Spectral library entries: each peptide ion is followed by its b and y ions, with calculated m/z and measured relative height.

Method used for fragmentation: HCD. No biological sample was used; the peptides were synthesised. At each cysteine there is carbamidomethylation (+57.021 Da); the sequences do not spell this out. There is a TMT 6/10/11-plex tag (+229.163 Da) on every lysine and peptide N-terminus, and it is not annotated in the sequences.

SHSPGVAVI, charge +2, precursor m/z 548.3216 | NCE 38
132.102	4	y1
231.170	9	y2
317.202	3	b1
319.677	3	b4 2+
348.187	100	b5 2+
397.722	100	b6 2+
433.240	88	b7 2+
454.261	16	b2
482.774	2	b8 2+
541.293	49	b3
555.350	1	y6
695.367	15	b5
794.436	15	b6
865.473	17	b7
964.541	1	b8

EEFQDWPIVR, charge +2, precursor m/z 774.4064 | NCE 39
175.119	35	y1
274.187	5	y2
359.213	19	b1
387.271	2	y3
484.324	16	y4
488.255	23	b2
635.324	11	b3
670.404	100	y5
763.382	11	b4
785.430	3	y6
878.409	68	b5
913.489	2	y7
1060.557	4	y8
1064.489	9	b6
1189.600	4	y9

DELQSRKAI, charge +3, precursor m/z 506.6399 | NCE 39
132.102	11	y1
203.139	10	y2
345.197	55	b1
402.269	8	y5 2+
466.298	15	y6 2+
474.240	100	b2
479.761	16	b6 2+
522.840	44	y7 2+
560.397	31	y3
715.382	18	b4
802.414	8	b5
958.516	5	b6

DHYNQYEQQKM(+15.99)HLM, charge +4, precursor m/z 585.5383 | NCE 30
150.058	5	y1
241.632	20	b2 2+
263.142	6	y2
323.163	14	b3 2+
345.197	30	b1
380.185	46	b4 2+
400.201	7	y3
444.214	39	b5 2+
482.256	100	b2
525.746	11	b6 2+
527.597	2	y10 3+
547.237	3	y4
580.810	6	y7 2+
590.267	15	b7 2+
598.305	15	b10 3+
645.319	18	b3
647.317	5	b11 3+
654.296	6	b8 2+
718.326	3	b9 2+
726.862	16	y9 2+
759.362	15	b4
790.892	5	y10 2+
847.913	7	y11 2+
887.421	4	b5

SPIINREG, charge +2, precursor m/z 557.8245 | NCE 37
317.202	95	b1
361.183	10	y3
399.727	6	y7 2+
455.787	40	b6 2+
475.226	10	y4
520.309	17	b7 2+
527.339	82	b3
588.310	14	y5
640.423	48	b4
701.394	7	y6
754.466	20	b5
798.447	100	y7

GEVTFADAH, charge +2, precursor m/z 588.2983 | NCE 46
156.077	100	y1
227.114	17	y2
287.192	8	b1
342.141	3	y3
416.234	58	b2
515.303	32	b3
616.350	46	b4
763.419	16	b5
834.456	6	b6
949.483	19	b7

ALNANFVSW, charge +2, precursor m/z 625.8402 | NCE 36
205.097	28	y1
292.129	29	y2
301.207	10	b1
414.291	14	b2
528.334	26	b3
599.371	29	b4
713.414	100	b5
860.483	49	b6
959.551	12	b7
1046.583	3	b8

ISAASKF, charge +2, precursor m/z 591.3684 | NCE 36
166.086	4	y1
343.254	41	b1
430.286	26	b2
501.323	23	b3
508.829	18	b6 2+
523.344	16	y2
572.361	28	b4
610.376	29	y3
659.393	16	b5
681.413	26	y4
752.450	22	y5
839.482	100	y6

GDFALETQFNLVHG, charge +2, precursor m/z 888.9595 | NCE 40
213.098	100	y2
287.192	5	b1
312.167	8	y3
402.219	41	b2
425.251	1	y4
549.287	23	b3
620.324	73	b4
733.408	47	b5
862.451	35	b6
963.498	10	b7
1091.557	8	b8
1238.625	2	b9
1352.668	1	b10

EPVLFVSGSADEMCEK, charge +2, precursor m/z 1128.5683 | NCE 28
359.213	100	b1
376.276	24	y1
456.266	4	b2
505.318	9	y2
555.334	31	b3
665.349	12	y3
668.418	42	b4
796.389	12	y4
815.486	43	b5
914.555	44	b6
925.432	29	y5
949.466	40	y15 2+
1001.587	18	b7
1040.459	9	y6
1058.608	5	b8
1111.496	12	y7
1145.640	7	b9
1198.528	8	y8
1255.550	24	y9
1331.704	16	b11
1342.582	50	y10
1441.650	26	y11
1460.747	3	b12
1588.719	21	y12
1591.787	2	b13
1701.802	9	y13
1880.861	3	b15
1897.924	14	y15

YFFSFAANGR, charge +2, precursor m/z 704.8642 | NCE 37
175.119	67	y1
232.140	20	y2
346.183	11	y3
393.234	97	b1
417.220	17	y4
488.258	17	y5
540.302	67	b2
635.326	15	y6
687.370	44	b3
722.358	46	y7
774.402	78	b4
869.426	59	y8
921.471	54	b5
992.508	59	b6
1016.495	100	y9
1063.545	27	b7
1177.588	11	b8
1234.609	25	b9

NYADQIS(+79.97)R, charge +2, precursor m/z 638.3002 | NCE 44
175.119	48	y1
344.213	63	b1
507.276	53	b2
578.314	31	b3
693.341	100	b4
821.399	23	b5